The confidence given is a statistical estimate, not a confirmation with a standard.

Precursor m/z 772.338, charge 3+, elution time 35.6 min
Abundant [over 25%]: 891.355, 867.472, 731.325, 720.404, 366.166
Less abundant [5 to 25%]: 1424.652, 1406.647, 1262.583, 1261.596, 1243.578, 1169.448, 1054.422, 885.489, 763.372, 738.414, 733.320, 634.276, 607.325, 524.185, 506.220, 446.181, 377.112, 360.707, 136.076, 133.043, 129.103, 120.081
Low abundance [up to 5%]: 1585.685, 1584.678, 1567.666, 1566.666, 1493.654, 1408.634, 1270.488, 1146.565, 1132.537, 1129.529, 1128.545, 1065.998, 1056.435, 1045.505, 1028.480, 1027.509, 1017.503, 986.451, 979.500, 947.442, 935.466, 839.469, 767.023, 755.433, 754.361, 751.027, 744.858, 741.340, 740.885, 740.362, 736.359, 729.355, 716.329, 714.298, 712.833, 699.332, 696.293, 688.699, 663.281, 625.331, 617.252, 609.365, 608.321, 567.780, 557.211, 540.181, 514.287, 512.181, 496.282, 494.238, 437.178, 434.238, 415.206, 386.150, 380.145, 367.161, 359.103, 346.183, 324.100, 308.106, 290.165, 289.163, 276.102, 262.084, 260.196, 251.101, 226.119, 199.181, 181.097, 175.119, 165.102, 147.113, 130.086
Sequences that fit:
  EPERILFC(cam)TDYC(cam)PQC(cam)GNR (near certain)
Modified residues: carbamidomethylation on C8, carbamidomethylation on C12 and carbamidomethylation on C15
Formula: C96H147N29O32S3
Theoretical neutral mass: 2313.9929 Da
Bond coverage: 13 of 17
Neutral mass: 2313.992 Da
Fragment annotation: 120.08 (Imm-F), 133.04 (Imm-C(cam)), 136.08 (Imm-Y), 175.12 (y1), 226.12 (PQ internal), 262.08 (C(cam)T internal), 289.16 (y2), 308.11 (FC(cam) internal), 324.10 (YC(cam) internal), 346.18 (y3), 359.10 (C(cam)TD-H2O internal), 360.71 (b6-H2O^2), 366.17 (y6^2), 377.11 (C(cam)TD internal), 380.15 (TDY internal), 386.15 (C(cam)PQ internal), 434.24 (b7-H2O^2), 446.18 (y7^2), 494.24 (b4-H2O), 506.22 (y4), 524.19 (FC(cam)TD internal), 557.21 (PQC(cam)GN internal), 607.33 (b5-H2O), 617.25 (y5-NH3), 625.33 (b5), 634.28 (y5), 712.83 (b11^2), 714.30 (y6-NH3), 720.40 (b6-H2O), 731.33 (y6), 738.41 (b6), 867.47 (b7-H2O), 885.49 (b7), 891.36 (y7), 1027.51 (b8-H2O), 1028.48 (b8-NH3), 1045.51 (b8), 1054.42 (y8), 1128.55 (b9-H2O), 1129.53 (b9-NH3), 1146.57 (b9), 1169.45 (y9), 1243.58 (b10-H2O), 1261.60 (b10), 1270.49 (y10), 1406.65 (b11-H2O), 1424.65 (b11), 1566.67 (b12-H2O), 1567.67 (b12-NH3), 1584.68 (b12), 1585.69 (b12 iso1)

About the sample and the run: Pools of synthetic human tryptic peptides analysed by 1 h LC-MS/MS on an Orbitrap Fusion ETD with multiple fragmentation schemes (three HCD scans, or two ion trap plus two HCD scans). The spectra were recorded with HCD fragmentation. The sample consists of synthetic peptides.